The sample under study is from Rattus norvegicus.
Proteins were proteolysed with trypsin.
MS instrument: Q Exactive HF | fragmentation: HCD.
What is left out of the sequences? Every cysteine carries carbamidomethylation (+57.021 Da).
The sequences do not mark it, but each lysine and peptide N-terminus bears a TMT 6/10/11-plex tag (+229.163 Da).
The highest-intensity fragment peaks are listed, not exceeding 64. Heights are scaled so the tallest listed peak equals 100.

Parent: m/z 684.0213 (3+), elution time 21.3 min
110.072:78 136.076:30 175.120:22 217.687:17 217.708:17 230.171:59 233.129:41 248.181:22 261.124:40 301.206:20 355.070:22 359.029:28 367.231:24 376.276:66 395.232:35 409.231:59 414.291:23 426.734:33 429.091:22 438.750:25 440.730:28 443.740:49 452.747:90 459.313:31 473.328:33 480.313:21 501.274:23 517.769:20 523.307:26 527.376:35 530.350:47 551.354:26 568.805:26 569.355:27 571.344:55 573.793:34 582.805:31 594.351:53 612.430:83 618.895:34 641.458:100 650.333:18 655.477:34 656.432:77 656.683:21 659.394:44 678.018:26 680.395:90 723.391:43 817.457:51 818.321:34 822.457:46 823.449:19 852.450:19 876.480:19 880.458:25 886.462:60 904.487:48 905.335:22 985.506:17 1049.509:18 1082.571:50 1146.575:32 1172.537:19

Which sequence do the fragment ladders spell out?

The precursor appears at m/z 684.0213 with charge 3+; its neutral mass is 2049.042 Da.

y series, C-terminal residue first, counted from water plus a proton (19.018):
y1 376.276: +357.258 = K(+229.16)
y2 523.307: +147.031 = M(+15.99)
y3 594.351: +71.044 = A
y4 723.391: +129.040 = E
y5 886.462: +163.071 = Y
y6 1049.509: +163.047 = Y
y7 1146.575: +97.066 = P
Mass difference, last y ion to MH+: 903.47 = residues not identified by this step

b series, N-terminal end first, starting from the mass of a proton (1.007):
b1 367.231: +366.224 = H with the terminal +229.16
b2 480.313: +113.082 = L/I
b3 551.354: +71.041 = A
b4 680.395: +129.041 = E
b5 817.457: +137.062 = H
b6 904.487: +87.030 = S

matched_peptide = HLAEHSPYYEAM(ox)K; calculated_mass = 2049.040 Da. The masses do not tell L from I, so that choice is not read from the ladders.

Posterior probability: 0.99
Marked peaks: immonium H (110.07), immonium Y (136.08), intact tag (230.17), int PY-CO (233.13), int PY (261.12), b1 (367.23), y1 (376.28), b5 2+ (409.23), b6-H2O 2+ (443.74), b6 2+ (452.75), y2-CH4SO (459.31), b2 (480.31), b7 2+ (501.27), y2 (523.31), y3-CH4SO (530.35), b3 (551.35), y7 2+ (573.79), b8 2+ (582.81), y3 (594.35), y4-CH4SO (659.39), parent-H2O 3+ (678.02), b4 (680.40), y4 (723.39), b5 (817.46), y5-CH4SO (822.46), y5 (886.46), b6 (904.49), y6 (1049.51), y7-CH4SO (1082.57), y7 (1146.58)